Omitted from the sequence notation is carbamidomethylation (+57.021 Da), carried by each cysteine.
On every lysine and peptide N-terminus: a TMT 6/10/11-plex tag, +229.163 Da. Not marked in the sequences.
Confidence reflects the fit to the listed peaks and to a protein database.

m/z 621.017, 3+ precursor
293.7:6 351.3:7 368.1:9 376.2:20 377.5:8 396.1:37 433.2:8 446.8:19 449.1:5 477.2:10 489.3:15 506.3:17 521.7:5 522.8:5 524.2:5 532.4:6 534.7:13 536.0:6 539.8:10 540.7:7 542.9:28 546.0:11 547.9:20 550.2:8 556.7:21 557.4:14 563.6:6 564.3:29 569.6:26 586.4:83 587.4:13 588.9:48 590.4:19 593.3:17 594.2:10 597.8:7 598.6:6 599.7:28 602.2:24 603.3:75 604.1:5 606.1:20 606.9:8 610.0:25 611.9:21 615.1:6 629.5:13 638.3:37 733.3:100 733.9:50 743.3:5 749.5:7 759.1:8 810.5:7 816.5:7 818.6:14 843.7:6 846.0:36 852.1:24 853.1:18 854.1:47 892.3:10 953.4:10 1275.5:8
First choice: YRGQYNTYPIK 0.99
Mods: only the fixed ones; Chemical formula: C81[13C]8H135N19[15N]2O22; Monoisotopic mass: 1860.0300 Da; Share of listed intensity explained: 28%; Cleavages seen: 8 of 10; Protein match: Protein transport protein Sec61 subunit alpha isoform 1 (Sec61a1, P61620); Taxon: Mus musculus; Observed mass: 1860.029 Da; Order not shown by the fragments: Y1-G3
What each peak is:
293.7 6 y3++
351.3 7 ?
368.1 9 ?
376.2 20 y1
377.5 8 ?
396.1 37 ?
433.2 8 ?
446.8 19 ?
449.1 5 b5++
477.2 10 ?
489.3 15 y2
506.3 17 b6++
521.7 5 ?
522.8 5 ?
524.2 5 ?
532.4 6 ?
534.7 13 ?
536.0 6 ?
539.8 10 ?
540.7 7 ?
542.9 28 ?
546.0 11 ?
547.9 20 b7-H2O++
550.2 8 ?
556.7 21 b7++
557.4 14 ?
563.6 6 ?
564.3 29 y7++
569.6 26 ?
586.4 83 y3
587.4 13 y3 M+1
588.9 48 ?
590.4 19 ?
593.3 17 ?
594.2 10 ?
597.8 7 ?
598.6 6 ?
599.7 28 ?
602.2 24 ?
603.3 75 ?
604.1 5 ?
606.1 20 b3
606.9 8 b3 M+1
610.0 25 ?
611.9 21 ?
615.1 6 prec-H2O+++
629.5 13 b8-H2O++
638.3 37 b8++
733.3 100 ?
733.9 50 ?
743.3 5 b10++
749.5 7 y4
759.1 8 ?
810.5 7 ?
816.5 7 ?
818.6 14 ?
843.7 6 ?
846.0 36 ?
852.1 24 ?
853.1 18 ?
854.1 47 ?
892.3 10 ?
953.4 10 ?
1275.5 8 b8

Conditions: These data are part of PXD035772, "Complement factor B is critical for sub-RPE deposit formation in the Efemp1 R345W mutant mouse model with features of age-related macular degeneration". The sample was sourced from Mus musculus. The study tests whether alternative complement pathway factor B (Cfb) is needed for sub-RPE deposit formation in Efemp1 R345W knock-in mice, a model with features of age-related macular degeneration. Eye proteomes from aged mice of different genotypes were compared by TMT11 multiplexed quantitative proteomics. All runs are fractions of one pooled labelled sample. The protein sample was treated with trypsin for digestion. Setup: Orbitrap Fusion Lumos, CID. Low-resolution MS/MS; allow 0.5 m/z on fragment masses.